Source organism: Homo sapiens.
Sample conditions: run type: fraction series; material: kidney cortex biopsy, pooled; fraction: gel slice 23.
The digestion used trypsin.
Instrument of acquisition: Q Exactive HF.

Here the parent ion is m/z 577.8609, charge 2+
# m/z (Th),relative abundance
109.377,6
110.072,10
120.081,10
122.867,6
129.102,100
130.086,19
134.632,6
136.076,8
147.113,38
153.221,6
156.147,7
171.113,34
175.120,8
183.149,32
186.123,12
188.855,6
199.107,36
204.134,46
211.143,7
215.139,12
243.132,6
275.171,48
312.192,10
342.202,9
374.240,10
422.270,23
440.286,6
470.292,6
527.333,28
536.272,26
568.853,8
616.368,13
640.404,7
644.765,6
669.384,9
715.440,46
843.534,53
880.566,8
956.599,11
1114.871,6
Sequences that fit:
1. TPIKVELVAGK, confident
PTMs: none
Mass error: +0.2 ppm
Intensity explained: 82%
Cleavages seen: 9 of 10
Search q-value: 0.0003
Neutral mass: 1153.707 Da
Order not shown by the fragments: E6-L7
Matched peaks: [(129.102, "y1-18"), (843.534, "y8"), (275.171, "y3"), (715.440, "y7"), (204.134, "y2"), (147.113, "y1"), (199.107, "b2"), (171.113, "a2"), (183.149, "internal PI-28"), (527.333, "y10^2+"), (422.270, "y8^2+"), (130.086, "y1-17"), (616.368, "y6"), (186.123, "y2-18"), (215.139, "internal EL-28"), (956.599, "y9"), (374.240, "y4"), (312.192, "b3"), (342.202, "internal VEL"), (568.853, "parent-18^2+"), (211.143, "internal PI"), (440.286, "b4"), (243.132, "internal EL"), (470.292, "y5-17")]